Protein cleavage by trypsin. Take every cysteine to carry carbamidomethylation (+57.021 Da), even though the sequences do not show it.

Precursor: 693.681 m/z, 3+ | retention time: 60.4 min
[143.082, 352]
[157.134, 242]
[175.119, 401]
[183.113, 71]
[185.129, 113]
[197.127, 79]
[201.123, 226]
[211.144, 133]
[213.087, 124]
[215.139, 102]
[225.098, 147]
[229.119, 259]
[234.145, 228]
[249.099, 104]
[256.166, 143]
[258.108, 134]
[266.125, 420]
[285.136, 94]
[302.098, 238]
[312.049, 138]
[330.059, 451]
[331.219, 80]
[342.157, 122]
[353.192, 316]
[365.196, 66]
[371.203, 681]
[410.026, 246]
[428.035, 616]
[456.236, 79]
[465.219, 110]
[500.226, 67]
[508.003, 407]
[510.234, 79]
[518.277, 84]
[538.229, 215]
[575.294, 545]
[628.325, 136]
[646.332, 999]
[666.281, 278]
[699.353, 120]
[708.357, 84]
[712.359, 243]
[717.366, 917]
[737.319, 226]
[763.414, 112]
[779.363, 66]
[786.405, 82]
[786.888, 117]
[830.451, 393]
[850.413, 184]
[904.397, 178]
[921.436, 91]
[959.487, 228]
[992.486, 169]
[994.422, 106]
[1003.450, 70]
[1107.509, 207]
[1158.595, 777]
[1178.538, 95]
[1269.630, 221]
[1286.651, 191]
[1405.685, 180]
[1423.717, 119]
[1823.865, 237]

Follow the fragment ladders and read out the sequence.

Charge 3+ and m/z 693.681 put the neutral mass of the precursor at 2078.021 Da.

y ladder, read from the C-terminal end, beginning with water plus a proton (19.018):
y2 234.145: +215.127 = a gap, perhaps K + S
y3 371.203: +137.058 = H
y4 518.277: +147.074 = F
y5 575.294: +57.017 = G
y6 646.332: +71.038 = A
y7 717.366: +71.034 = A
y8 830.451: +113.085 = L/I
y9 959.487: +129.036 = E
y11 1158.595: +199.108 = a gap, perhaps A + Q
y12 1286.651: +128.056 = Q
y13 1423.717: +137.066 = H
y? 1823.865: +400.148 = an unread stretch
The gap from the last y ion to the whole peptide (MH+) is 255.16, which corresponds to a gap, perhaps R + V

The b ions, taken from the N-terminus, build up from a proton (1.007):
b2 143.082: +142.075 = possibly A + A
b3 256.166: +113.084 = L/I
b? 921.436: +665.270 = an unread stretch
b? 992.486: +71.050 = A

Joining the ladders at b 992.486 and y 959.487: 128.06 = Q

These singly charged ions give only part of the sequence: [142.075]L[400.148]HQAQELAAGFH[215.127]. L = Leu or Ile.

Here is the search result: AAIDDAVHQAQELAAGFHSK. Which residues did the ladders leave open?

AA weighs 142.074, for the gap of 142.075.
DDAV weighs 400.159, for the gap of 400.148.
SK weighs 215.127, for the gap of 215.127.
Whole peptide: calculated 2078.018 Da, measured 2078.021.

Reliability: confident, 99%
Matched peaks: y(2) = 234.145, y(3) = 371.203, y(4) = 518.277, y(5) = 575.294, y(6) = 646.332, y(7) = 717.366, y(8) = 830.451, y(9) = 959.487, y(11) = 1158.595, y(12) = 1286.651, y(13) = 1423.717, y(13)²⁺ = 712.359, y(17) = 1823.865, b(2) = 143.082, b(3) = 256.166, b(9) = 921.436, b(10) = 992.486, y(3)-H2O = 353.192, y(6)-H2O = 628.325, y(7)-H2O = 699.353, y(12)-NH3 = 1269.630, y(13)-H2O = 1405.685, b(14)-H2O²⁺ = 708.357, int AI-CO = 157.134, int AI = 185.129, int ID-CO = 201.123, int HS = 225.098, int ID = 229.119, int QE = 258.108, int HQ = 266.125, int FH = 285.136, int DDA = 302.098, int GFH = 342.157, int VHQ = 365.196, int HQAQ = 465.219